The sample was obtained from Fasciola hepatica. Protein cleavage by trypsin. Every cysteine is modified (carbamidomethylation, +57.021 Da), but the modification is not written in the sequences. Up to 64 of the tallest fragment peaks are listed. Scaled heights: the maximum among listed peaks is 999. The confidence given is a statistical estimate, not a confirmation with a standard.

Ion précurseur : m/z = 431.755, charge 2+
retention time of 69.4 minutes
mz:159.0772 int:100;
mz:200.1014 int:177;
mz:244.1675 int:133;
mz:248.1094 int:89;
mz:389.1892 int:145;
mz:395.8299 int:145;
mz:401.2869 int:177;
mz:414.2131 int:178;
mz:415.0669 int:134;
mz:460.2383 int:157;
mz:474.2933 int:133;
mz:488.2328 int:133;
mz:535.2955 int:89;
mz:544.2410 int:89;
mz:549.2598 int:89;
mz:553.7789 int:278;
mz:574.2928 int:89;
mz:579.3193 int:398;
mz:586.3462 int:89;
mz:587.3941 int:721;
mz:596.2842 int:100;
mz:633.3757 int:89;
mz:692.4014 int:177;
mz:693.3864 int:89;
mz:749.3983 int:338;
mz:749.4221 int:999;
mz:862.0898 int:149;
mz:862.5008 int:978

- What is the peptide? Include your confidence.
  LGISFTPK (confidence 98%)

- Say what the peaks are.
  244.1675	y2
579.3193	y5
692.4014	y6
749.4221	y7
862.5008	precursor